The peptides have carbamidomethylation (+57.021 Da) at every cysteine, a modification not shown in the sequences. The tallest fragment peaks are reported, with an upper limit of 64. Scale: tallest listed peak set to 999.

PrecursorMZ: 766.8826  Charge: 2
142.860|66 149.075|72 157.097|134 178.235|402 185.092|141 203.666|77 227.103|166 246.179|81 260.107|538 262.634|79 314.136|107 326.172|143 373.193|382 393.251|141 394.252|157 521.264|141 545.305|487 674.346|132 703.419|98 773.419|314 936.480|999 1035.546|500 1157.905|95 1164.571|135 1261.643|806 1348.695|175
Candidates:
* SPSPEVYVEPSVSR: confident
Modified residues: none; Theoretical neutral mass: 1531.7518 Da; Precursor mass error: -0.8 ppm; Bond coverage: 7 of 13; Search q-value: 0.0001; Protein match: LIM domain and actin-binding protein 1 isoform X1 (LOC113496135, A0A7E5VRU4); Order taken from the database: S1-P2, P4-E5, P10-R14
Peak assignments:
936.48 → y8
1261.64 → y11
1035.55 → y9
545.31 → y5
773.42 → y7
227.10 → int(PE)
326.17 → int(PEV)
185.09 → b2
157.10 → a2
674.35 → y6
314.14 → int(SPE)

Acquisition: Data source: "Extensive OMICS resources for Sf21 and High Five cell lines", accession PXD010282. The study's record names Spodoptera frugiperda and Trichoplusia ni. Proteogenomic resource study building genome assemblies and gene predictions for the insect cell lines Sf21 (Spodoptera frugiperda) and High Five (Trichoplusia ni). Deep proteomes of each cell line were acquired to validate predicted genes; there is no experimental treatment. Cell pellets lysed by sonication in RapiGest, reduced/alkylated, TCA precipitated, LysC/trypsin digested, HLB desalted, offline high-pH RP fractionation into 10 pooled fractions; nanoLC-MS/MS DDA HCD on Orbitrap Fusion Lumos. Enzyme: trypsin. Where isotope peaks gave a fragment's charge, it was converted to its singly charged m/z.